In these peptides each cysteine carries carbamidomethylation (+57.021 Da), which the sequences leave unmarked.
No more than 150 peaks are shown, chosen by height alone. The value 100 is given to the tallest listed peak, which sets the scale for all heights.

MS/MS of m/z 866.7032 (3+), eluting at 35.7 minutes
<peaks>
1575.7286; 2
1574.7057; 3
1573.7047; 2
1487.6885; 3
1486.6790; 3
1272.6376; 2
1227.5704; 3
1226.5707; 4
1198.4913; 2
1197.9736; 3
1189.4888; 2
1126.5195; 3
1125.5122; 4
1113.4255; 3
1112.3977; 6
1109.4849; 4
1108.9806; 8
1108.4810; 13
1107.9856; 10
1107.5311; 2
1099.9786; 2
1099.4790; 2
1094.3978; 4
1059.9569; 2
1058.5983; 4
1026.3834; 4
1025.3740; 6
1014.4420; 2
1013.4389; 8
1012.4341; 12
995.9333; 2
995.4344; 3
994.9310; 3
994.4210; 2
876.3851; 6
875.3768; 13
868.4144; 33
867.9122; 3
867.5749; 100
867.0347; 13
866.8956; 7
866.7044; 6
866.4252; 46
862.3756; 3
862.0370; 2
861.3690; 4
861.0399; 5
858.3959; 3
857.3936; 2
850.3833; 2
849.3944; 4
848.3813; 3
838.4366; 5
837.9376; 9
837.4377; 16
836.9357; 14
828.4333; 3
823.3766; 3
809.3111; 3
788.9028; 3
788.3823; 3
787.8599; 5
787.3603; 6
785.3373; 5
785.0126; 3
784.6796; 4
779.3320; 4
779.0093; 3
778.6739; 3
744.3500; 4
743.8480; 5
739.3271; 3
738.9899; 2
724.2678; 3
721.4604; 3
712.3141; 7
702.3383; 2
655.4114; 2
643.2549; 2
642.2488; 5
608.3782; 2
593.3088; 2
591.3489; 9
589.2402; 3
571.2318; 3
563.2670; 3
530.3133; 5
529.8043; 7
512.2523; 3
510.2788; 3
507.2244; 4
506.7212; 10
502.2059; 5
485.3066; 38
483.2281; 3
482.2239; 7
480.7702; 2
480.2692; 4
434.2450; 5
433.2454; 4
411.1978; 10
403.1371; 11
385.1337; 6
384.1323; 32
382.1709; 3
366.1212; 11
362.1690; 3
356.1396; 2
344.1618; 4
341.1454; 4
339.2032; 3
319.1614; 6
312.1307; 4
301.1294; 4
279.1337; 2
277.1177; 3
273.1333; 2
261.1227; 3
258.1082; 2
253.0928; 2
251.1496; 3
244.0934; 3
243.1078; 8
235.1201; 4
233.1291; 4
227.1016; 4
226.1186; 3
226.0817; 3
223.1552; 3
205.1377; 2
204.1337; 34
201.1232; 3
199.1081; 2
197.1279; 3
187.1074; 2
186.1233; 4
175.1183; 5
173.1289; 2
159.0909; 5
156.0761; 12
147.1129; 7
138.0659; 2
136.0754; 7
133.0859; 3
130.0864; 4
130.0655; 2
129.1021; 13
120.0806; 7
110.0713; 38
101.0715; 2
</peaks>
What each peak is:
mz,ion
110.07,Imm-H
204.13,y_2
384.13,b_3
875.38,y_7
1108.48,y_18²⁺ isotope
129.10,y_1-H2O
867.03,parent³⁺ isotope
1012.43,y_8
366.12,b_3-H2O
1107.99,y_18²⁺
506.72,y_8²⁺
1108.98,y_18²⁺ 2nd isotope
1013.44,y_8 isotope
136.08,Imm-Y
147.11,y_1
482.22,y_4
712.31,y_6
866.70,parent³⁺
787.36,y_13²⁺
876.39,y_7 isotope
319.16,y_3
1025.37,b_8
385.13,b_3 isotope
1112.40,b_9
642.25,PENWD internal
787.86,y_13²⁺ isotope
159.09,Imm-W
743.85,y_12²⁺
1109.48,y_18²⁺ 3rd isotope
341.15,PEN internal
227.10,PE internal
186.12,y_2-H2O
235.12,HP internal
507.22,y_8²⁺ isotope
1226.57,y_10
1026.38,b_8 isotope
130.09,y_1-NH3
1094.40,b_9-H2O
1125.51,y_9
301.13,NW internal
233.13,PY-CO internal
784.68,y_19³⁺
744.35,y_12²⁺ isotope
344.16,PYT-H2O internal
995.43,y_16²⁺ isotope
785.01,y_19³⁺ isotope
1486.68,y_12
1227.57,y_10 isotope
1197.97,b_19²⁺
362.17,PYT internal
1487.69,y_12 isotope
1574.71,y_13 isotope
994.93,y_16²⁺
1126.52,y_9 isotope
261.12,PY internal
251.15,LH internal
226.08,EN-H2O internal
563.27,y_9²⁺
739.33,y_18³⁺ isotope
244.09,EN internal
223.16,LH-CO internal
724.27,b_6
483.23,y_4 isotope
273.13,NW-CO internal
187.11,y_2-NH3
1014.44,y_8 2nd isotope
253.09,DH internal
1099.48,y_18-NH3²⁺
205.14,y_2 isotope
199.11,PE-CO internal
995.93,y_16²⁺ 2nd isotope
1189.49,b_19-NH3²⁺
643.25,PENWD internal isotope
1573.70,y_13
356.14,a_3
738.99,y_18³⁺
1099.98,y_18-NH3²⁺ isotope
994.42,b_16²⁺
Possible identities:
- MDHPENWDSPYTLHYTEYDGK	0.99
Modifications: none; Mass error: +2.8 ppm; Explained intensity: 48%; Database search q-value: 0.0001; From protein: Geranylgeranyl diphosphate reductase, chloroplastic (CHLP, Q9CA67); Organism: Arabidopsis thaliana; Precursor neutral mass: 2597.088 Da

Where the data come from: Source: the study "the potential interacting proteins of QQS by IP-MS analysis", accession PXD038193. Sample source (organism): Arabidopsis thaliana. Protease: trypsin. Spectra from LTQ, fragmentation method HCD.